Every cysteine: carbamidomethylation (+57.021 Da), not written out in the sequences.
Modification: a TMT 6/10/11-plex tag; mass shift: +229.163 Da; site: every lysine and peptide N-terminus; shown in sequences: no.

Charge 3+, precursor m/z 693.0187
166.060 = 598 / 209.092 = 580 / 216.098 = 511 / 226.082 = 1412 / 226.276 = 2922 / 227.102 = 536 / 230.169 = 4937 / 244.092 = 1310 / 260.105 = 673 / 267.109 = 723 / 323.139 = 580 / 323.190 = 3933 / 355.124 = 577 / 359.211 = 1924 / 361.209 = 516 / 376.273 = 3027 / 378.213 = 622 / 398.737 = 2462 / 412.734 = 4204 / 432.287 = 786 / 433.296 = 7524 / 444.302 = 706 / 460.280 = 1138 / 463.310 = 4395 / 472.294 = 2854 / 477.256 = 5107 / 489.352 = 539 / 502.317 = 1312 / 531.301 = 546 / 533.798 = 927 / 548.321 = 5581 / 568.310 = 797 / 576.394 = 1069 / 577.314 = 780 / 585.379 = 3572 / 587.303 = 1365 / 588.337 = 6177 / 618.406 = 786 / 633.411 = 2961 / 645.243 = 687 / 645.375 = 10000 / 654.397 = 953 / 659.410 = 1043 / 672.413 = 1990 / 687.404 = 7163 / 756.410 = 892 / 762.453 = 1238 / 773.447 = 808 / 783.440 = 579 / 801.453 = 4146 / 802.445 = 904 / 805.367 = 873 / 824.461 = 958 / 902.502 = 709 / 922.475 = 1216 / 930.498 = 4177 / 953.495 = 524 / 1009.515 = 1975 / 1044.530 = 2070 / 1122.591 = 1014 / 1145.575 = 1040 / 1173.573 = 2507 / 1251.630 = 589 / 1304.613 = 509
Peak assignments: 376.273 (y1 +K), 433.296 (y2 +G), 548.321 (y3 +N(deam)), 645.375 (y4 +P), 323.190 (y4^2), 359.211 (b1 +E), 472.294 (b2 +I), 585.379 (b3 +L), 672.413 (b4 +S), 801.453 (b5 +E), 930.498 (b6 +E), 1044.530 (b7 +N), 1173.573 (b8 +E), 1304.613 (b9 +M), 531.301 (y3-17), 756.410 (y5-17), 654.397 (b4-18), 783.440 (b5-18), 444.302 (a2), 902.502 (a6), 216.098 (internal EN-28), 226.082 (internal EN-18), 244.092 (internal EN), 260.105 (internal MQ), 230.169 (intact tag)
Sequence: EILSEENEMQPN(deam)GK [99%]
PTMs: deamidation on N12; Calculated monoisotopic mass: 2076.0451 Da; Matched intensity: 52%; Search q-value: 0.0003; Precursor neutral mass: 2076.034 Da; Order not fixed by the main ion series: none

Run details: The biological source of the sample is Homo sapiens. The sample: strain: SaOS-2; material: osteosarcoma cells; tmt mix: MST4 overexpression and empty vector control, three replicates each. Protein cleavage by trypsin. The measurements used Orbitrap Fusion as the mass spectrometer and HCD for fragmentation.